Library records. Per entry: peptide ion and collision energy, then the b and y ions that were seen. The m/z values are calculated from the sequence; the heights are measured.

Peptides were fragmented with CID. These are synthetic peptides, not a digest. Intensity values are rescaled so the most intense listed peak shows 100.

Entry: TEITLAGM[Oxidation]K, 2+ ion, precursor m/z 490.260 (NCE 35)
231.098 62 b2
294.148 1 y2
344.182 16 b3
351.170 16 y3
375.215 10 y7^2+
422.207 24 y4
439.736 3 y8^2+
445.229 10 b4
535.291 16 y5
558.313 5 b5
629.350 5 b6
636.339 57 y6
686.372 1 b7
749.423 100 y7
833.407 2 b8

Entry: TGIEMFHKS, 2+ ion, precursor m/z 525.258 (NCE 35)
159.076 6 b2
234.145 29 y2
272.160 23 b3
371.204 23 y3
389.681 6 y6^2+
401.203 25 b4
446.223 73 y7^2+
472.737 100 b8^2+
474.734 44 y8^2+
518.272 29 y4
532.244 6 b5
649.313 60 y5
679.312 6 b6
778.355 100 y6
816.371 42 b7
891.439 8 y7
948.461 4 y8

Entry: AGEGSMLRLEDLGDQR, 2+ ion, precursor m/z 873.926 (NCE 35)
303.178 47 y2
458.239 1 b9^2+
475.226 2 y4
588.310 68 y5
646.286 1 b7
673.348 1 y11^2+
703.337 10 y6
716.864 2 y12^2+
722.840 2 b14^2+
745.375 27 y13^2+
786.870 2 b15^2+
802.388 5 b8
809.896 5 y14^2+
832.380 2 y7
838.407 3 y15^2+
915.472 2 b9
945.464 6 y8
1044.514 12 b10
1159.541 100 b11
1272.625 6 b12
1329.647 2 b13
1444.674 91 b14
1572.732 3 b15

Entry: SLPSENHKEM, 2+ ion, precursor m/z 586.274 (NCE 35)
407.196 2 y3
486.216 100 y8^2+
511.749 10 b9^2+
542.758 2 y9^2+
544.255 1 y4
658.298 2 y5
787.340 1 y6
874.372 2 y7
893.448 2 b8
971.425 11 y8

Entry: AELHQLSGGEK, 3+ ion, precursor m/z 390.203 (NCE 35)
201.087 11 b2
333.177 10 y3
346.690 3 b6^2+
359.690 1 y7^2+
428.220 5 y8^2+
477.230 10 y5
484.762 100 y9^2+
549.283 7 y10^2+
718.373 2 y7

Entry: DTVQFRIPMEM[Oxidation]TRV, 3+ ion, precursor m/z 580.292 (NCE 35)
217.082 5 b2
316.150 3 b3
374.193 5 b6^2+
375.235 3 y3
430.735 7 b7^2+
440.207 39 y7^2+
444.209 5 b4
479.261 3 b8^2+
496.749 3 y8^2+
522.270 17 y4
544.781 5 b9^2+
574.799 5 y9^2+
591.277 3 b5
648.334 66 y10^2+
651.313 5 y5
712.363 100 y11^2+
747.378 8 b6
761.897 46 y12^2+
782.354 5 y6
811.395 5 b13^2+
812.421 5 y13^2+
860.462 14 b7
879.406 15 y7

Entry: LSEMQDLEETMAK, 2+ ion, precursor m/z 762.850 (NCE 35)
218.150 2 y2
330.166 16 b3
349.190 12 y3
411.207 1 y7^2+
450.238 27 y4
461.206 14 b4
468.721 1 y8^2+
532.750 3 y9^2+
579.281 46 y5
589.265 22 b5
598.270 11 y10^2+
662.792 15 y11^2+
704.292 19 b6
706.308 21 y12^2+
708.323 70 y6
817.376 12 b7
821.407 36 y7
936.434 100 y8
946.419 13 b8
1064.493 83 y9
1075.461 12 b9
1176.509 9 b10
1195.533 50 y10
1307.549 8 b11
1324.576 18 y11
1378.587 7 b12
1411.608 6 y12

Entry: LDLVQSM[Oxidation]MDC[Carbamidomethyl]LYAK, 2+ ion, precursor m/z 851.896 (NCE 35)
342.202 19 b3
381.213 14 y3
441.271 18 b4
494.297 8 y4
524.219 3 y8^2+
567.735 2 y9^2+
569.329 14 b5
631.764 9 y10^2+
654.328 17 y5
656.361 5 b6
681.299 22 y11^2+
737.841 17 y12^2+
769.355 22 y6
795.354 6 y13^2+
803.397 10 b7
900.395 31 y7
934.437 7 b8
1047.431 21 y8
1049.464 10 b9
1134.463 100 y9
1209.495 5 b10
1262.521 87 y10
1322.579 12 b11
1361.590 12 y11
1485.642 19 b12
1556.679 9 b13

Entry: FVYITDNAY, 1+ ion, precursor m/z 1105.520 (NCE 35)
367.161 1 y3
410.207 7 b3
523.292 7 b4
583.236 14 y5
624.339 8 b5
696.320 11 y6
739.366 12 b6
853.409 16 b7
859.383 21 y7
924.446 100 b8

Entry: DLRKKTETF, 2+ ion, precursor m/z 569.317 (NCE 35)
267.134 6 y2
385.219 3 b3
436.253 8 b7^2+
455.261 3 y7^2+
486.777 28 b8^2+
511.803 100 y8^2+
513.314 5 b4
625.319 3 y5
641.409 9 b5
742.457 2 b6
753.414 2 y6
871.500 6 b7

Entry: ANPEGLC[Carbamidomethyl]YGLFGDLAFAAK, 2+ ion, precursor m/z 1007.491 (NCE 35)
436.255 3 y4
507.293 2 y5
582.288 4 b6
620.377 2 y6
735.404 2 y7
742.319 3 b7
792.425 13 y8
905.382 7 b8
914.951 100 y17^2+
939.493 12 y9
962.404 2 b9
1052.578 4 y10
1075.488 5 b10
1109.599 15 y11
1222.556 5 b11
1272.662 9 y12
1279.578 1 b12
1432.693 11 y13
1507.689 1 b14
1545.777 2 y14
1578.726 2 b15
1602.798 4 y15
1725.794 2 b16
1796.831 1 b17